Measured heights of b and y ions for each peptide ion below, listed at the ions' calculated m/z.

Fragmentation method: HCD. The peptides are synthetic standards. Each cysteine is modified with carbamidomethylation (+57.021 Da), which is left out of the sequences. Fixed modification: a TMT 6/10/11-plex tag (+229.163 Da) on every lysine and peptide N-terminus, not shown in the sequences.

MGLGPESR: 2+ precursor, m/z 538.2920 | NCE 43
175.119 44 y1
262.151 100 y2
361.211 22 b1
391.194 2 y3
418.232 42 b2
488.246 7 y4
531.316 31 b3
545.268 11 y5
588.338 76 b4
658.352 4 y6
685.390 2 b5
715.373 19 y7
814.433 15 b6

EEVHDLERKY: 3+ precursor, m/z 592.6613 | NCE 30
182.081 3 y1
348.224 15 y3^2
359.213 3 b1
362.695 2 b4^2
420.208 10 b5^2
469.287 100 y5^2
476.750 2 b6^2
488.255 8 b2
526.801 5 y6^2
539.339 5 y2
541.272 3 b7^2
587.324 47 b3
595.330 3 y7^2
619.322 3 b8^2
644.864 10 y8^2
709.385 5 y9^2
724.383 3 b4
839.410 31 b5

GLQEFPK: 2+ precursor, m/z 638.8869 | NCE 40
287.192 46 b1
376.276 27 y1
400.276 37 b2
473.328 100 y2
528.334 49 b3
620.397 18 y3
657.377 76 b4
749.440 8 y4
804.445 25 b5
877.498 4 y5
901.498 1 b6
990.582 2 y6

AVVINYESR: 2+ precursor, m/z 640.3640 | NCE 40
175.119 55 y1
262.151 100 y2
301.207 68 b1
391.194 8 y3
400.276 68 b2
490.264 1 y8^2
499.344 79 b3
554.257 5 y4
612.428 30 b4
668.300 6 y5
726.471 30 b5
781.384 7 y6
880.452 6 y7
889.534 3 b6
979.521 4 y8
1018.577 2 b7

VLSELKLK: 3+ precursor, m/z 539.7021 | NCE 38
329.239 69 b1
376.276 48 y1
423.812 14 y3^2
442.323 26 b2
480.355 49 y4^2
489.360 34 y2
529.355 13 b3
544.876 16 y5^2
564.873 34 b6^2
588.392 45 y6^2
621.415 17 b7^2
644.934 100 y7^2
658.397 26 b4
771.481 8 b5
846.618 5 y3
959.702 2 y4
1088.744 2 y5
1175.776 3 y6
1288.860 2 y7

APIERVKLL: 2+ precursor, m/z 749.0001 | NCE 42
301.207 100 b1
398.260 8 b2
398.748 3 b5^2
429.310 8 y5^2
511.344 11 b3
598.900 25 y8^2
602.444 17 y3
626.911 15 b7^2
640.387 10 b4
701.512 15 y4
796.488 8 b5
857.613 15 y5
895.556 5 b6
1196.793 54 y8

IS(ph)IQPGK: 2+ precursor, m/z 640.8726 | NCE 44
343.254 25 b1
376.276 24 y1
433.297 12 y2
510.253 2 b2
530.350 100 y3
658.409 7 y4
771.493 3 y5

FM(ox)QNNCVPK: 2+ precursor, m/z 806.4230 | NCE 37
376.276 9 y1
377.239 18 b1
473.328 100 y2
524.274 4 b2
572.397 8 y3
652.333 2 b3
846.471 5 y5
880.418 3 b5
960.513 5 y6
1040.449 6 b6
1088.572 3 y7
1139.518 4 b7

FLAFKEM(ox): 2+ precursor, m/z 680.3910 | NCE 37
166.053 11 y1
377.239 100 b1
490.323 80 b2
533.347 57 b5^2
561.360 77 b3
597.868 86 b6^2
652.354 14 y3
708.428 50 b4
799.422 12 y4
870.459 20 y5
983.543 23 y6

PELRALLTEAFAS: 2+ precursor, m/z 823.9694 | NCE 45
106.050 12 y1
177.087 13 y2
324.155 2 y3
327.223 3 b1
455.290 17 b6^2
456.266 43 b2
511.832 17 b7^2
562.355 25 b8^2
569.350 18 b3
596.340 2 y11^2
626.877 100 b9^2
662.395 21 b10^2
725.451 11 b4
735.930 3 b11^2
796.488 4 b5
909.572 7 b6
1022.656 4 b7
1078.589 4 y10
1123.704 4 b8
1191.673 8 y11
1252.746 21 b9
1323.783 3 b10

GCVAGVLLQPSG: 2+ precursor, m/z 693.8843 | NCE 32
163.071 11 y2
260.124 84 y3
388.183 4 y4
447.222 2 b2
546.291 7 b3
617.328 12 b4
674.349 49 b5
773.418 100 b6
886.502 88 b7
999.586 54 b8
1127.644 61 b9

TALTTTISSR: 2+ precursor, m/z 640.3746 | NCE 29
175.119 85 y1
262.151 9 y2
331.218 72 b1
349.183 11 y3
402.255 66 b2
515.339 63 b3
563.315 10 y5
616.387 42 b4
664.362 34 y6
717.434 38 b5
765.410 56 y7
818.482 61 b6
878.494 72 y8
931.566 61 b7
949.531 100 y9
1018.598 46 b8
1105.630 30 b9